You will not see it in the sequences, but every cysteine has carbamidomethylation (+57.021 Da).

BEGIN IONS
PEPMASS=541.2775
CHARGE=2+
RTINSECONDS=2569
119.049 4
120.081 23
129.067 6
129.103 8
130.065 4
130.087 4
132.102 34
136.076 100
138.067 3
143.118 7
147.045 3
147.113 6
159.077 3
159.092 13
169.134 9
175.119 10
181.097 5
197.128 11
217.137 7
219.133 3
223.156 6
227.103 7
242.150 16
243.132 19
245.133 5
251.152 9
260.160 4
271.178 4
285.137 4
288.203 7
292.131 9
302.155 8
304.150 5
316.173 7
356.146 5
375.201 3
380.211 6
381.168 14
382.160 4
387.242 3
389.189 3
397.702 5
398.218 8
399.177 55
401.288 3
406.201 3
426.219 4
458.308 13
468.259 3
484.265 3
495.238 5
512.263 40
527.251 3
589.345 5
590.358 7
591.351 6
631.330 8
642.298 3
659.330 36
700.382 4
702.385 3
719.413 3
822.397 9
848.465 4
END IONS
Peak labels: immonium F (120.081); y1 (132.102); immonium Y (136.076); int HI-CO (223.156); y2-H2O (242.150); y2-NH3 (243.132); int HI (251.152); y2 (260.160); int FH (285.137); int YQ (292.131); b3-H2O (381.168); int FHI (398.218); b3 (399.177); y3-NH3 (406.201); a4 (484.265); b4-NH3 (495.238); b4 (512.263); b5-NH3 (642.298); b5 (659.330); b6 (822.397)
Top candidate: NFHIFYQL - 0.90 or NFHIFYQI - 0.05
These differ only by I and L, which have the same mass.
Modifications: none
Precursor error: +1.1 ppm
Share of listed intensity explained: 62%
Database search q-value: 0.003

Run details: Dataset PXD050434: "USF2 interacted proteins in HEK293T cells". The specimen is from Homo sapiens. USF2 was identified as a repressor of lysosomal genes, and this study seeks its co-repressor complex. GFP-tagged USF2 was overexpressed in HEK293T cells and pulled down with GFP-Trap beads, and the co-purified proteins were identified by LC-MS/MS. The sample: strain: HEK293T; material: cells; genotype: overexpression of GFP-USF2; treatment: GFP-Trap pull-down (bait GFP-USF2); extract: GFP-Trap eluate. Digestion protease: trypsin. Acquired on Orbitrap Exploris 240 with HCD.